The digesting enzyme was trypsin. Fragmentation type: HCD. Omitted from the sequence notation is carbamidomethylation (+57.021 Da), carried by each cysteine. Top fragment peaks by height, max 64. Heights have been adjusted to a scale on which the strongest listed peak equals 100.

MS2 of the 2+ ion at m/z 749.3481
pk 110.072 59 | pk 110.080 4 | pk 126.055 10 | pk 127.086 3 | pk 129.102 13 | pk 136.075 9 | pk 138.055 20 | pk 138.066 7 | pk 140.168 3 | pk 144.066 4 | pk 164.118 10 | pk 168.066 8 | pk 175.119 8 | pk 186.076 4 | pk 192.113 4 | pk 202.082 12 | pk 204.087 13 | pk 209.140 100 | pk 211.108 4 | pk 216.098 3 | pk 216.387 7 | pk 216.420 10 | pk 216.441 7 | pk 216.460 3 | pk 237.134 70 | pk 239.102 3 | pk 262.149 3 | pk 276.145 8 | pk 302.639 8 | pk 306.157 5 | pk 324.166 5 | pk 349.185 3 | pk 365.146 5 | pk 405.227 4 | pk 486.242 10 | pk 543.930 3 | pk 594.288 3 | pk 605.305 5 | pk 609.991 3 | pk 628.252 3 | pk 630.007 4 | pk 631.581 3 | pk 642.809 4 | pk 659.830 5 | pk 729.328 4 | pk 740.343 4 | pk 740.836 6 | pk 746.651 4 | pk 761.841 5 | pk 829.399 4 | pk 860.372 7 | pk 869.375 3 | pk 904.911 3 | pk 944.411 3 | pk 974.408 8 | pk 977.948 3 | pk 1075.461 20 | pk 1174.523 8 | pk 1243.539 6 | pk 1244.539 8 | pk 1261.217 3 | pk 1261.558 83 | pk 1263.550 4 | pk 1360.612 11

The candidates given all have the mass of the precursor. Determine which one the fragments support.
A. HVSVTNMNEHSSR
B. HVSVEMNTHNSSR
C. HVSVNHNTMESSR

Answer: A

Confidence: secure
Matched peaks:
y1+	175.119
y2+	262.149
y3+	349.185
y4+	486.242
y6+	729.328
y7+	860.372
y8+	974.408
y9+	1075.461
y10+	1174.523
y11+	1261.558
y12+	1360.612
b2+	237.134
b3+	324.166
y11-H2O+	1243.539
y11-NH3+	1244.539
b3-H2O+	306.157
b4-H2O+	405.227
a2+	209.140
parent-H2O++	740.343
parent-NH3++	740.836
int(TN)	216.098
imm. H	110.072